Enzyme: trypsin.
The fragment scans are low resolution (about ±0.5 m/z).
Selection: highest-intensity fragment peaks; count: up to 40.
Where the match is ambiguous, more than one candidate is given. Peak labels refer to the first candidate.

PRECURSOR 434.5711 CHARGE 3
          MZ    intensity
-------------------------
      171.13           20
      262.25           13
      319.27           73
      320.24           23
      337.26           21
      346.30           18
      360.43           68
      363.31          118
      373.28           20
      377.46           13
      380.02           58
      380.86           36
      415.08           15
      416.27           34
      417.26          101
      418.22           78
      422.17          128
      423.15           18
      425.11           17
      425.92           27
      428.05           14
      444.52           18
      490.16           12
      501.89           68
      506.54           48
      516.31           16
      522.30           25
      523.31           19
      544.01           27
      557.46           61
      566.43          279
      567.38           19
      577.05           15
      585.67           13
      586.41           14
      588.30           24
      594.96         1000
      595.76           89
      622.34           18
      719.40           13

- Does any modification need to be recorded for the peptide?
  No.

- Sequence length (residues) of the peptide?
  Residue count: 11.

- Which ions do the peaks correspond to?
  594.96  y_10^2
566.43  y_9^2
501.89  y_8^2
557.46  y_9-H2O^2
380.02  y_6^2

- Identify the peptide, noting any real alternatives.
  LGEDEIEQIKK 99%

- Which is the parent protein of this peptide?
  Zinc transporter ZIP10 (CGI_10005541, K1R1F5), residues 352 to 362; it is shared, with other genes numbering 1.

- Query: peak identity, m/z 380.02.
  Ion: y_6^2. m/z: 380.02. Corresponds to the last 6 residues (IEQIKK), charge 2+.

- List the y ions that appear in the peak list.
  y6, y8, y9 and y10.